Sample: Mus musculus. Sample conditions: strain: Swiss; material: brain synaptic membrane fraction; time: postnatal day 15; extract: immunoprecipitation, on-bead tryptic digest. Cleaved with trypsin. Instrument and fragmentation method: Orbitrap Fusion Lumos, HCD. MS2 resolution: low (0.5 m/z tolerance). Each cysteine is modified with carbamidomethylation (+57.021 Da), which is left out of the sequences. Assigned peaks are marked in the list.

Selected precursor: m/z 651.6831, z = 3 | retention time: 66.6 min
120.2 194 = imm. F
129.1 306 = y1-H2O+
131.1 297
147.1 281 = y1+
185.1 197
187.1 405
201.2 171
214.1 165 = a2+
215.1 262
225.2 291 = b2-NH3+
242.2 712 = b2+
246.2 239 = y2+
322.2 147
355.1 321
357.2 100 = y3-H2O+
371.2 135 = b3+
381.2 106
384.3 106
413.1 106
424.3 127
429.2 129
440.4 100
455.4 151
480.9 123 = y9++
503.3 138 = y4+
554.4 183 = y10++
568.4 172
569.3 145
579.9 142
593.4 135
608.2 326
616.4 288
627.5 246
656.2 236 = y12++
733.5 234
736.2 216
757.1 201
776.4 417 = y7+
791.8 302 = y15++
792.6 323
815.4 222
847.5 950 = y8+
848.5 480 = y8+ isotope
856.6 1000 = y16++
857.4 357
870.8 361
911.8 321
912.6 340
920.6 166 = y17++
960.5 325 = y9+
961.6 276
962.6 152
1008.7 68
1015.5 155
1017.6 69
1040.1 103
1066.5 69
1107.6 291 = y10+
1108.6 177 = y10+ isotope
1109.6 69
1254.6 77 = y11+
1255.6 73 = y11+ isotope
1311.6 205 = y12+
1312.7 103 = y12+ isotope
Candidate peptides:
* IQEGTLGFFIASDAKEVK [0.99]
Mods: none; Cleavages seen: 12 of 17; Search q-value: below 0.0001; Protein: Calcium-activated potassium channel subunit alpha-1 (Kcnma1, Q08460); Position in protein: 658-675; Stretches of unproven order: G4-L6, S12-A14, K15-E16